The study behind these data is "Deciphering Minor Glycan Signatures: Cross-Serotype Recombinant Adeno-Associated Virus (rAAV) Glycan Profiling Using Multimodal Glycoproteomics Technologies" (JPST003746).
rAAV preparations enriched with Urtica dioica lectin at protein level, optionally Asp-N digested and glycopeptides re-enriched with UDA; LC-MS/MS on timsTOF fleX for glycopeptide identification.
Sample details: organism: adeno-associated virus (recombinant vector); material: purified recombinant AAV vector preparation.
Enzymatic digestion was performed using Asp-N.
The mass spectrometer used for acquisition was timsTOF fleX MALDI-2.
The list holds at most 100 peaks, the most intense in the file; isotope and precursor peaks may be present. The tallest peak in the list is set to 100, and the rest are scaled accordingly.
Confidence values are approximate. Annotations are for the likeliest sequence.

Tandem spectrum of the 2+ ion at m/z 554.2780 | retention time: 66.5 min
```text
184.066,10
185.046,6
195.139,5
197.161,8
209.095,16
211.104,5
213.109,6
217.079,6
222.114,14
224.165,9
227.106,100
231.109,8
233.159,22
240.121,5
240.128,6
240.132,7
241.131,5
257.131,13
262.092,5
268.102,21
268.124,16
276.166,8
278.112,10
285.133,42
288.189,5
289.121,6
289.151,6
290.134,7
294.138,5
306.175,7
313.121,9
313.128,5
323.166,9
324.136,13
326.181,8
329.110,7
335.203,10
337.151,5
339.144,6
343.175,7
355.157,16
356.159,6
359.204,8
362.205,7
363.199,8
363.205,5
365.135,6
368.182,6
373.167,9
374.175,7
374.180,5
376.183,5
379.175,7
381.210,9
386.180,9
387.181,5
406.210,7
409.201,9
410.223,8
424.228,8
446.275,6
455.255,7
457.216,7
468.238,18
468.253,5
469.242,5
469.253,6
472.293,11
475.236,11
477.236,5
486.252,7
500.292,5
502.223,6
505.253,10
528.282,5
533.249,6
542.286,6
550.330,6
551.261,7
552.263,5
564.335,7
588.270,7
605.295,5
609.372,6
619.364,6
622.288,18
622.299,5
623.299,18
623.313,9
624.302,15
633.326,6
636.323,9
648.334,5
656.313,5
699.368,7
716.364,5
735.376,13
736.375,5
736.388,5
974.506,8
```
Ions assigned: 374.18 = y3, 475.24 = y4, 622.30 = y5, 735.38 = y6, 373.17 = b3, 486.25 = b4, 633.33 = b5, 457.22 = y4-H2O, 974.51 = y8-H2O, 355.16 = b3-H2O, 468.24 = b4-H2O, 716.36 = b6-H2O, 217.08 = a2, 356.16 = b3-H2O isotope, 469.24 = b4-H2O isotope, 736.38 = y6 isotope
Candidate: DEKLFTFHA (confidence 0.90)
Modifications: none
Formula: C52H74N12O15
Theoretical neutral mass: 1106.5397 Da
Bond coverage: 4 of 8
Residues the ladder does not order: D1-K3, F7-A9